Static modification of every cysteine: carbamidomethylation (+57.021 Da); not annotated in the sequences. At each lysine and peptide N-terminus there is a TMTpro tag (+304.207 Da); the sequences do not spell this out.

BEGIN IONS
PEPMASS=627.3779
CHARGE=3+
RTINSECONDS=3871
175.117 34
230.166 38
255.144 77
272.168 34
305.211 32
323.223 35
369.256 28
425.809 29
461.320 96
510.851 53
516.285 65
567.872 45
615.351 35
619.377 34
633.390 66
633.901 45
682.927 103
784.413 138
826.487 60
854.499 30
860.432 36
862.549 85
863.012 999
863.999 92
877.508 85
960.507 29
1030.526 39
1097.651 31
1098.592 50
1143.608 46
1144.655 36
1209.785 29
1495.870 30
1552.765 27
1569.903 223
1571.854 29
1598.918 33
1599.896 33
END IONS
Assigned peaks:
b7 2+: 682.927
b3 2+: 461.320
y2-NH3: 255.144
b6 2+: 633.390
y4: 516.285
b4 2+: 510.851
y10: 1143.608
b5 2+: 567.872
y9: 1030.526
y7: 860.432
y5: 615.351
y2: 272.168
y1: 175.117
tag ion: 305.211
b1 2+: 369.256
Possible sequences:
1) KLAVNMVPFPR, 99%
PTMs: only the fixed ones; Molecular formula: C75[13C]14H148N18[15N]4O19S; Calculated mass: 1879.1363 Da; Error: -13.0 ppm; Bond coverage: 9 of 10; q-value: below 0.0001; Measured neutral mass: 1879.112 Da; Order not fixed by the main ion series: P8-F9

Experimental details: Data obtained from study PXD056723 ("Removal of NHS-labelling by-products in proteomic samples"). Species in the dataset: Homo sapiens and Bos taurus. Sample conditions: strain: Expi293; material: cell line tryptic peptides; treatment: Tris quench. Proteins were cut into peptides with trypsin. Recorded with HCD fragmentation (instrument: Orbitrap Ascend).